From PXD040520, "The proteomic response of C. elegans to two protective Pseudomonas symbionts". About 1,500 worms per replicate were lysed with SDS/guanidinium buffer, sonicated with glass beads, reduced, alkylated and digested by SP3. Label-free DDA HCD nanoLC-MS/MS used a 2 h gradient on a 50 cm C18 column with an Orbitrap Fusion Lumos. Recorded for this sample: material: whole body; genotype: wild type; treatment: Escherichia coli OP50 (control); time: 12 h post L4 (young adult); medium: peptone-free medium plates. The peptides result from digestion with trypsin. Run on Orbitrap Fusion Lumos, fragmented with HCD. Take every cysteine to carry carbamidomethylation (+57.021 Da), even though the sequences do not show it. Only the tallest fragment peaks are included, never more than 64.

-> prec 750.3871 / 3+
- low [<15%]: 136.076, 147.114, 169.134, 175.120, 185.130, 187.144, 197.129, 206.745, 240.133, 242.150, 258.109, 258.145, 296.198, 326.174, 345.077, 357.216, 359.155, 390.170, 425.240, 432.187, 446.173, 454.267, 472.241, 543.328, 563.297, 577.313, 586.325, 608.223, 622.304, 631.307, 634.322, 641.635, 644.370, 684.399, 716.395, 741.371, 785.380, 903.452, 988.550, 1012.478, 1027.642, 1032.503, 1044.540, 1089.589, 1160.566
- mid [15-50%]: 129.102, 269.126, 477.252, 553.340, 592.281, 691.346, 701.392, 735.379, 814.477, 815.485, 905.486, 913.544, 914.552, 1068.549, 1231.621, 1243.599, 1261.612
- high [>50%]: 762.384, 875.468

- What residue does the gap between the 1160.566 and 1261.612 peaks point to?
  With a residue mass of 101.048, threonine (T) matches the gap of 101.046.

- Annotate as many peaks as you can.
  y1 +K: 147.11
y4 +CGL: 477.25
y5 +D: 592.28
y6 +V: 691.35
y7 +A: 762.38
y8 +L: 875.47
y9 +I: 988.55
y10 +T: 1089.59
b2 +KE: 258.15
b4 +PV: 454.27
b5 +V: 553.34
b6 +Y: 716.40
b10: 1032.50
b11 +Q: 1160.57
b12 +T: 1261.61
b12^2: 631.31
y1-H2O: 129.10
b2-H2O: 240.13
b12-H2O: 1243.60
b12-H2O^2: 622.30
b14-H2O^2: 735.38
internal PV-CO: 169.13
internal LA: 185.13
internal PV: 197.13
internal PVV: 296.20
internal EPV: 326.17
internal EPVV: 425.24
internal AVDC: 446.17
immonium Y: 136.08

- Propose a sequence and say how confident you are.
  KEPVVYGSGDQTILAVDCGLK [very strong]
Further peaks fit a co-eluting peptide: LTEQIVIGTPGITR/2 at m/z 749.44, with y1 175.12, b4 472.24, y5 543.33, y6 644.37, b6 684.40, y7 701.39, y8 814.48, y9 913.54